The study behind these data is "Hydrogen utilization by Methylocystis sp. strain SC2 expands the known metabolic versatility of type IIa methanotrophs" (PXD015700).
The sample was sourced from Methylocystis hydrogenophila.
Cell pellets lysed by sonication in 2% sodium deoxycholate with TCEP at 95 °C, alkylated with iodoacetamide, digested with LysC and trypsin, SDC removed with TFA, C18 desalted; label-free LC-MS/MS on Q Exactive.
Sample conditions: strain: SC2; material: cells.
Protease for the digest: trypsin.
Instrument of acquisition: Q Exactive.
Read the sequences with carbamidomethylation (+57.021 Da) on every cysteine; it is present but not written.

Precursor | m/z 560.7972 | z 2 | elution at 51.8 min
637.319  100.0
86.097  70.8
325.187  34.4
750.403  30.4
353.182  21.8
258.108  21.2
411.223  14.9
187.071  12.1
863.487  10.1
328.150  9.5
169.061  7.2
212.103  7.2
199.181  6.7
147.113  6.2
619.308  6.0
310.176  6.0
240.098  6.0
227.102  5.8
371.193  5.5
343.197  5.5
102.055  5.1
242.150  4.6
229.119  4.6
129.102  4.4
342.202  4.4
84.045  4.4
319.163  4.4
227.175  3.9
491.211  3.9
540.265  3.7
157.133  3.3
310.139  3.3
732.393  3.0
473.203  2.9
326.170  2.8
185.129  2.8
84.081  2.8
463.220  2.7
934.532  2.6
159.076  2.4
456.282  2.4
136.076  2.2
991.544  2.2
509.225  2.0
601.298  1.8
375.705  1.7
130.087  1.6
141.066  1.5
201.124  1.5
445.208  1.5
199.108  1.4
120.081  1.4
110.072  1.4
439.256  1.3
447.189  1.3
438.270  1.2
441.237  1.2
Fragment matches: 147.11 is y1; 310.18 is y2; 411.22 is y3; 540.27 is y4; 637.32 is y5; 319.16 is y5²⁺; 750.40 is y6; 375.71 is y6²⁺; 863.49 is y7; 934.53 is y8; 991.54 is y9; 187.07 is b2; 258.11 is b3; 371.19 is b4; 129.10 is y1-H2O; 130.09 is y1-NH3; 619.31 is y5-H2O; 732.39 is y6-H2O; 169.06 is b2-H2O; 240.10 is b3-H2O; 353.18 is b4-H2O; 102.06 is a1; 159.08 is a2; 343.20 is a4; 157.13 is internal-AL-CO; 185.13 is internal-AL; 199.11 is internal-PE-CO; 199.18 is internal-LL-CO; 227.10 is internal-PE; 227.18 is internal-LL; 242.15 is internal-GAL; 310.14 is internal-PET-H2O; 328.15 is internal-PET; 441.24 is internal-LPET; 491.21 is internal-PETY; 84.05 is imm. E-H2O; 84.08 is imm. K-NH3; 86.10 is imm. L/I; 136.08 is imm. Y
Top hit: EGALLPETYK
ID confidence: secure
Modified residues: none | Monoisotopic mass: 1119.5812 Da | Precursor mass error: -1.2 ppm | Explained intensity: 84% | Bonds covered: 9 of 9 | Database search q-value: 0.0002 | Neutral mass: 1119.580 Da